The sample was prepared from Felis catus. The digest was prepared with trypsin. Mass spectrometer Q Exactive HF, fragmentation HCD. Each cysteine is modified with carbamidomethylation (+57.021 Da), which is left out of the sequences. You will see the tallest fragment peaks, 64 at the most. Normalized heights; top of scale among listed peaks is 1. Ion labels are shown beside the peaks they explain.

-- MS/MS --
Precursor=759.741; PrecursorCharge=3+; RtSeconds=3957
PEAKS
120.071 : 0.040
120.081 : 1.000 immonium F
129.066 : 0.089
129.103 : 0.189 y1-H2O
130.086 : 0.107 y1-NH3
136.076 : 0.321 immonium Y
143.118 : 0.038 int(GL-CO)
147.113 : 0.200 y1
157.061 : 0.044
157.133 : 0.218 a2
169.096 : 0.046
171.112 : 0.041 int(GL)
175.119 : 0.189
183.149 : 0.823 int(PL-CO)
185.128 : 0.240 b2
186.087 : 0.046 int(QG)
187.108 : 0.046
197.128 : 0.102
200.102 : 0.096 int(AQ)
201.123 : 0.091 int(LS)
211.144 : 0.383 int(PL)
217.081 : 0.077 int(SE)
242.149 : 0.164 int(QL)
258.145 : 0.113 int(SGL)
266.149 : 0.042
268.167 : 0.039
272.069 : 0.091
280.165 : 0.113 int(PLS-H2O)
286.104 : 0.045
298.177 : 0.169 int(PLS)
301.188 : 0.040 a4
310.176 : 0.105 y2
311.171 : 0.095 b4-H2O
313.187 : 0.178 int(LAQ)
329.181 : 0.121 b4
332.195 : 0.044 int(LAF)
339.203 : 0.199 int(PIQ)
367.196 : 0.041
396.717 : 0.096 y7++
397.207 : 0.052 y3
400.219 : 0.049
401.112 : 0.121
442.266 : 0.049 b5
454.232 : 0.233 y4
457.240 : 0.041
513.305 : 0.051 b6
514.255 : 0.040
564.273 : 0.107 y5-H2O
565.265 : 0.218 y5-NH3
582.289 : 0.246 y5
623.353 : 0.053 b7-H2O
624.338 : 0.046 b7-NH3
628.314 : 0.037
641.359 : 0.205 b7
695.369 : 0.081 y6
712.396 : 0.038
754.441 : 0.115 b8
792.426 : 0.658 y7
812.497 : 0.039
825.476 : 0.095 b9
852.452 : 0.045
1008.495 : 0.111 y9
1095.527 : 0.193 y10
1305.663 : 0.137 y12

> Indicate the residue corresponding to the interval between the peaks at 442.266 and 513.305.
Subtraction gives 71.039, which matches the residue mass of alanine (A) (71.037).

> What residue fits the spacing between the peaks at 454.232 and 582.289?
Here the gap is 128.057, a match for glutamine (Q) with its residue mass of 128.059.

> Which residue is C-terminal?
Lysine (K).

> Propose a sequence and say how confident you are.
{"LASGLAQLAFPLSSEPIQGSYK": "secure"}

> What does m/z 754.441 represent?
m/z 754.441 is b8: the first 8 residues (LASGLAQL), charge 1+.

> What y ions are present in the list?
y1, y2, y3, y4, y5, y6, y7, y9, y10 and y12.

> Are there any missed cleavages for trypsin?
No, none.